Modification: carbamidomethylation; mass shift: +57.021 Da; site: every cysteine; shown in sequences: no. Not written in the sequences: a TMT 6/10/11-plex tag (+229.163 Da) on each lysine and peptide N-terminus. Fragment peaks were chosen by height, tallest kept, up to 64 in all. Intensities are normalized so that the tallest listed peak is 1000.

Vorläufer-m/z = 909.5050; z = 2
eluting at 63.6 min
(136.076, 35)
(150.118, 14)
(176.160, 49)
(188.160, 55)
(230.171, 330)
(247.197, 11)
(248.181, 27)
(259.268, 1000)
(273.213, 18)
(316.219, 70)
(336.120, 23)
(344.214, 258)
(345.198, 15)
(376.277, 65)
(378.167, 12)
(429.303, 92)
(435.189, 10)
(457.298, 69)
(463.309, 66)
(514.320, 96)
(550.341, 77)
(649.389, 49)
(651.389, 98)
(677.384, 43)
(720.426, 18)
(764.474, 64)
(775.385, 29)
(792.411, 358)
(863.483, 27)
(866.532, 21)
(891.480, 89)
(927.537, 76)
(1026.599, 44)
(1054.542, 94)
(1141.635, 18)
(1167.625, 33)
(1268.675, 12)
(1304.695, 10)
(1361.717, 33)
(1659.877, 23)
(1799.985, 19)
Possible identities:
1) NIGYDVYLTSSK, probability 99%
Modifications: only the fixed ones; Chemical formula: C77[13C]8H134N16[15N]2O25; Calculated monoisotopic mass: 1816.9977 Da; Precursor mass error: -1.2 ppm; Cleavages seen: 11 of 11; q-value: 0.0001; Protein: Small ribosomal subunit biogenesis GTPase RsgA (rsgA, O34530); Position in protein: 139-150; Measured neutral mass: 1816.995 Da
Ions assigned: 792.41 -> b5 | 230.17 -> tag ion | 344.21 -> b1 | 651.39 -> y4 | 514.32 -> b3 | 1054.54 -> b7 | 429.30 -> a2 | 891.48 -> b6 | 550.34 -> y3 | 927.54 -> y6 | 316.22 -> a1 | 457.30 -> b2 | 463.31 -> y2 | 376.28 -> y1 | 764.47 -> y5 | 649.39 -> a4 | 1026.60 -> y7 | 677.38 -> b4 | 136.08 -> immonium Y | 1167.63 -> b8 | 1361.72 -> y10 | 775.39 -> b5-17 | 863.48 -> a6 | 336.12 -> int(GYD) | 1141.64 -> y8 | 378.17 -> int(YDV) | 1268.68 -> b9 | 435.19 -> int(GYDV) | 1304.70 -> y9

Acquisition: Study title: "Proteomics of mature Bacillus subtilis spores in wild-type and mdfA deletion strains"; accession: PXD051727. Organism of origin: Bacillus subtilis PY79. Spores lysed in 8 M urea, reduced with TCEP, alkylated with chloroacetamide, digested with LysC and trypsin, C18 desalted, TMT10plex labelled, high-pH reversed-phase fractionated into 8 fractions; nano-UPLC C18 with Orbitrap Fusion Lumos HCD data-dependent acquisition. Sample conditions: strain: PY79; material: mature spores; extract: high pH reversed-phase peptide fraction; fraction: 5. The proteins underwent trypsin digestion.